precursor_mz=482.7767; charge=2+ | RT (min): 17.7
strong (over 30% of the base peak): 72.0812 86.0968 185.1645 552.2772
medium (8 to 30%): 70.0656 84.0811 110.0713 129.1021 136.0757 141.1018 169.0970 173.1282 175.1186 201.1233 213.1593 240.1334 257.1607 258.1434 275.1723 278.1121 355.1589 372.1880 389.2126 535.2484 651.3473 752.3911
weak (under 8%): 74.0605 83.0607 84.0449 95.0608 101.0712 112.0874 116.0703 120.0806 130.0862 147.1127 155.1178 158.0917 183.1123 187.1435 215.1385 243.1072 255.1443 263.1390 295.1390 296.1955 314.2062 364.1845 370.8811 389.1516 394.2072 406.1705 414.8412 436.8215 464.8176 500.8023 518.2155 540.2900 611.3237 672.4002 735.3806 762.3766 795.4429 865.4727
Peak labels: 147.1127 y1 +K, 275.1723 y2 +Q, 389.2126 y3 +N, 552.2772 y4 +Y, 651.3473 y5 +V, 752.3911 y6 +T, 865.4727 y7 +L, 213.1593 b2 +VL, 314.2062 b3 +T, 129.1021 y1-H2O, 130.0862 y1-NH3, 257.1607 y2-H2O, 258.1434 y2-NH3, 372.1880 y3-NH3, 535.2484 y4-NH3, 296.1955 b3-H2O, 185.1645 a2, 173.1282 internal-TV-CO, 183.1123 internal-TV-H2O, 187.1435 internal-LT-CO, 201.1233 internal-TV, 215.1385 internal-LT, 243.1072 internal-NQ, 263.1390 internal-VY, 278.1121 internal-YN, 364.1845 internal-TVY, 406.1705 internal-YNQ, 72.0812 imm(V), 74.0605 imm(T), 84.0449 imm(Q-NH3), 84.0811 imm(K-NH3), 86.0968 imm(L/I), 101.0712 imm(Q), 136.0757 imm(Y)
Best hit: VLTVYNQK (prob. 0.99)
Molecular formula: C44H73N11O13
Error: -0.1 ppm
Explained intensity: 76%
From protein: 60S ribosomal protein L35, putative (PF3D7_1124900, Q8IIB4)
Protein's organism: Plasmodium falciparum
Order not shown by the fragments: none

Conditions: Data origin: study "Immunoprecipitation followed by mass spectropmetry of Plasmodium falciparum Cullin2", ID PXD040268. The sample comes from Plasmodium falciparum 3D7. Conditions of this sample: material: asexual blood-stage parasites (saponin-isolated); extract: anti-HA immunoprecipitate. The protease here was trypsin. Tandem mass spectra were obtained on Q Exactive HF by means of HCD fragmentation.